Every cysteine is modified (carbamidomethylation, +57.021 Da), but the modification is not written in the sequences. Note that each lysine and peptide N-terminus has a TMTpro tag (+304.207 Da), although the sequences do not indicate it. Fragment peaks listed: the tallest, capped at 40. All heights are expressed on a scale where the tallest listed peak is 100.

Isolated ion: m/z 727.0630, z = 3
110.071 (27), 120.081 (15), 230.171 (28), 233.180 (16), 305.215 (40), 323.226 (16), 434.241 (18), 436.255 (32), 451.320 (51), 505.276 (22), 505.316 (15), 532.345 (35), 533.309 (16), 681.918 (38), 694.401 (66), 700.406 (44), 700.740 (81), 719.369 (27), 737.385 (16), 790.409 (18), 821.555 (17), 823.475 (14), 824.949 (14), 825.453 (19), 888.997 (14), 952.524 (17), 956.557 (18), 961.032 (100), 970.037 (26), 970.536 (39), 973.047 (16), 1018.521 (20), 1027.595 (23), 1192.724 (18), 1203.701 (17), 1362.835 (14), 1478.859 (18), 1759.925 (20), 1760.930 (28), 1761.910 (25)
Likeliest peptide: MS[Phospho]VDAVEIETLRK (prob. 0.99)
Chemical formula: C79[13C]14H162N19[15N]4O31PS | Calculated monoisotopic mass: 2178.1617 Da | Share of listed intensity explained: 37% | Bonds covered: 6 of 12 | Source protein: General transcription factor II-I (GTF2I, P78347) | Position in protein: 102-114 | Protein's organism: Homo sapiens | Observed mass: 2178.167 Da
Assignments:
ion	m/z
p-H3PO4+++	694.401
y1+	451.320
intact tag	305.215
y9++	681.918
y6++	532.345
b1+	436.255
b4-H3PO4+	719.369
b2-H3PO4+	505.276
b7-H3PO4+	1018.521
y7+	1192.724
b5-H3PO4+	790.409
y4+	821.555
y12-H3PO4++	823.475
y9+	1362.835

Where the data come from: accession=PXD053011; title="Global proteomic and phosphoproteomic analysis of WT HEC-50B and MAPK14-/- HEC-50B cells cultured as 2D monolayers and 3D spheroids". Sample species: Homo sapiens. The study asks how 3D spheroid culture, which mimics malignant peritoneal effusion, changes the proteome and phosphoproteome of high grade endometrial carcinoma cells, and whether the kinase MAPK14 (p38a) is needed for these changes. Wild type and MAPK14 knockout HEC-50B cells were grown as 2D monolayers or 3D spheroids for 12 days in biological triplicate, then TMTpro 16plex labelled and pooled. These runs are the phosphopeptide-enriched fractions of the pooled plex. Conditions of this sample: strain: HEC-50B; material: cells; time: 12 days culture; extract: phosphopeptides (Fe-NTA enrichment); mixed conditions: wild type and MAPK14 knockout, 2D monolayer and 3D spheroid; fraction: 4. Cleavage enzyme: trypsin. Which instrument and fragmentation? Orbitrap Exploris 480 and HCD.